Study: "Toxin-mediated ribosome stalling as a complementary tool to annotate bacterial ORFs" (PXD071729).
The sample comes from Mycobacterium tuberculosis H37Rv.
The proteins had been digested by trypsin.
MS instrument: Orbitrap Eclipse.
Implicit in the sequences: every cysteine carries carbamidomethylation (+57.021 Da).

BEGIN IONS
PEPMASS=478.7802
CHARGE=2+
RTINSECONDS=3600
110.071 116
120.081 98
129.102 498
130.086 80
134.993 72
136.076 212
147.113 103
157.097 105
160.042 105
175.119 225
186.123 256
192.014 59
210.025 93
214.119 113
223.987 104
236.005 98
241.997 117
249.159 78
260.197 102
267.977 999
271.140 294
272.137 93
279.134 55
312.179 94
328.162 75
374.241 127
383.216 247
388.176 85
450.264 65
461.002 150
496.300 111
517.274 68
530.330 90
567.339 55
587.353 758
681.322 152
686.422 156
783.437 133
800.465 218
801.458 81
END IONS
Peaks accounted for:
mz,ion
147.113,y1
260.197,y2
374.241,y3
530.330,y5
587.353,y6
686.422,y7
800.465,y8
450.264,y9^2+
157.097,b2
271.140,b3
130.086,y1-NH3
783.437,y8-NH3
129.102,a2
186.123,internal VN-CO
214.119,internal VN
328.162,internal NVGG
Candidate: GVNVGGVNLK - 99%
Modified residues: none | Calculated monoisotopic mass: 955.5451 Da | Precursor mass error: +0.8 ppm | From protein: DUF1697 domain-containing protein (Rv1154c, O06552) | Position in protein: 47-56 | Taxon: Mycobacterium tuberculosis | Precursor neutral mass: 955.546 Da